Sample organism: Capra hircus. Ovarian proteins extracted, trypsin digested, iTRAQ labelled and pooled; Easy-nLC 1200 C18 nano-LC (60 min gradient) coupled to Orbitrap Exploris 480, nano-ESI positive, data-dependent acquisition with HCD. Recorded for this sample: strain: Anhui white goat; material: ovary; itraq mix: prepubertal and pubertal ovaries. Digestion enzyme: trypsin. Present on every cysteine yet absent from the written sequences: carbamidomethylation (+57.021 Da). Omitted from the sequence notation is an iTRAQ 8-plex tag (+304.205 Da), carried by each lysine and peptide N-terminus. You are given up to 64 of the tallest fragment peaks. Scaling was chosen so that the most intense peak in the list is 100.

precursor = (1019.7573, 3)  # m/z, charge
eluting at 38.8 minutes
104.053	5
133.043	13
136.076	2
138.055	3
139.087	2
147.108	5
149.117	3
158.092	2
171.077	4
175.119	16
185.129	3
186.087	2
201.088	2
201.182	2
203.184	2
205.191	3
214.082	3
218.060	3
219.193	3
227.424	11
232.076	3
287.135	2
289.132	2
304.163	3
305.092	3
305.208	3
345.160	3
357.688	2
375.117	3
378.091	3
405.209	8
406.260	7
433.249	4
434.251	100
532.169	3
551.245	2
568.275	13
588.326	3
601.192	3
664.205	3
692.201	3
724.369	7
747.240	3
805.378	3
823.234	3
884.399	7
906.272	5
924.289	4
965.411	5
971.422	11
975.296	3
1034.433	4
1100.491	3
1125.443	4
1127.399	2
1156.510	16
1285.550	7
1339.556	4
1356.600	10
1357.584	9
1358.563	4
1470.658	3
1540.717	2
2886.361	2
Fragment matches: y1 175.119 | y2 304.163 | y3 405.209 | y4 568.275 | y6 724.369 | y7 884.399 | y8 971.422 | y10 1156.510 | y11 1285.550 | y12 1356.600 | y14 1540.717 | b1 434.251 | b3 588.326 | b5 805.378 | b6 965.411 | b7 1125.443 | y1-NH3 158.092 | y2-NH3 287.135 | y4-NH3 551.245 | y12-NH3 1339.556 | a1 406.260 | internal AL 185.129 | internal GQ 186.087 | internal AE 201.088 | internal GC 218.060 | internal CA 232.076 | internal SCG 305.092 | internal CAL 345.160 | internal CGC 378.091 | internal PGCGC 532.169 | imm(M) 104.053 | imm(C(cam)) 133.043 | imm(Y) 136.076
Shortlist:
1) EPGCGCCMTCALAEGQSCGVYTER: firm
Mods: only the fixed ones
Monoisotopic mass: 3056.2532 Da
Error: -1.0 ppm
Matched intensity: 72%
Neutral mass: 3056.250 Da
Residues the ladder does not order: P2-G3, C4-G5, M8-C10, A11-L12, G15-Q16, G19-V20